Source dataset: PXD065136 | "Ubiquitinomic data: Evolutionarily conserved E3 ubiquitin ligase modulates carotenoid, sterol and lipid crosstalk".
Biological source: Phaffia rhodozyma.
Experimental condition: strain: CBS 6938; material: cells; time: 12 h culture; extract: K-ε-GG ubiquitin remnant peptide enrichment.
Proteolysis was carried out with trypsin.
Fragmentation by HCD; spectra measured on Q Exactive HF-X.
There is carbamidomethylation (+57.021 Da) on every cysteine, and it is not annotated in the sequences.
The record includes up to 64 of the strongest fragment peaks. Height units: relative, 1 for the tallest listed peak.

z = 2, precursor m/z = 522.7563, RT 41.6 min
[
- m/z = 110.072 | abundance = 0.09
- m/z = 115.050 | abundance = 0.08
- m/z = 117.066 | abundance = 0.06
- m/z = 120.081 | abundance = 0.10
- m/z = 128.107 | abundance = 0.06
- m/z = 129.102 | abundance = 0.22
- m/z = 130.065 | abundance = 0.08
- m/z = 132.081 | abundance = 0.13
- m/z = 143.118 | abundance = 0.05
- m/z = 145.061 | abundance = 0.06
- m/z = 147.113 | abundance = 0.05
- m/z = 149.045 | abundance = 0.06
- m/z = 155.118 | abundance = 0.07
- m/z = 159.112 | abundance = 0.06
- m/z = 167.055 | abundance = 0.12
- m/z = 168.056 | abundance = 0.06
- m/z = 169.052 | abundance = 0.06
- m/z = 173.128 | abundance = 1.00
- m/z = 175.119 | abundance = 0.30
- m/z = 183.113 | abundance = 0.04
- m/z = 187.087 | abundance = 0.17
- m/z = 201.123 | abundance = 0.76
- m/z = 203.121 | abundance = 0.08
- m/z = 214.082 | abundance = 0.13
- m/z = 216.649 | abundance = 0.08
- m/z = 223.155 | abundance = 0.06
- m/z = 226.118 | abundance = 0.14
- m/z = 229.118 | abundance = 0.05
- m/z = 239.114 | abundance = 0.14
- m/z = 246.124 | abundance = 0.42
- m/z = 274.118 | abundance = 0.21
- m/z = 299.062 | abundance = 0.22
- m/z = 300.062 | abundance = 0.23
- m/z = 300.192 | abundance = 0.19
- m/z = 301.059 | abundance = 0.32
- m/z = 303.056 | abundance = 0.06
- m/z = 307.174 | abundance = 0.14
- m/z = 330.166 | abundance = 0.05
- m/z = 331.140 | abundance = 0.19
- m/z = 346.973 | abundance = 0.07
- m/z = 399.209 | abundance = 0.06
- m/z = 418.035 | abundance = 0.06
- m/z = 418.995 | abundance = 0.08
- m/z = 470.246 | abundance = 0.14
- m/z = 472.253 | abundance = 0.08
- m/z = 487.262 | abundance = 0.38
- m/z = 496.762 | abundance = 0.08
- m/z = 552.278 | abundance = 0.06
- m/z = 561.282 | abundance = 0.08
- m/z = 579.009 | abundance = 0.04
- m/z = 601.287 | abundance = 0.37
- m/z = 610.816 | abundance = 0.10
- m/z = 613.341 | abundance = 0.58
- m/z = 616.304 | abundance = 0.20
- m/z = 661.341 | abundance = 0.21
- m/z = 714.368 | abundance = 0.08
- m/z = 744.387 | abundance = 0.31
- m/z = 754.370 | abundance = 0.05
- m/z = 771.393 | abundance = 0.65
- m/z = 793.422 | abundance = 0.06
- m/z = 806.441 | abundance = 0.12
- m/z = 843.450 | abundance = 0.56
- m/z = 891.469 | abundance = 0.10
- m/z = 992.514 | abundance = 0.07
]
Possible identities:
- SWGIMASHR: 0.99
Chemical formula: C45H69N15O12S
Calculated mass: 1043.4971 Da
Intensity explained: 23%
Source protein: phosphopyruvate hydratase (A0A0F7SMS0)
Protein positions: 366-374
Organism: Phaffia rhodozyma
Cleavage: one end was not made by the enzyme
Order not shown by the fragments: S1-W2, S7-H8
Matched peaks: 175.119 is y1, 399.209 is y3, 470.246 is y4, 601.287 is y5, 714.368 is y6, 771.393 is y7, 274.118 is b2, 331.140 is b3, 754.370 is y7-NH3, 246.124 is a2, 110.072 is H immonium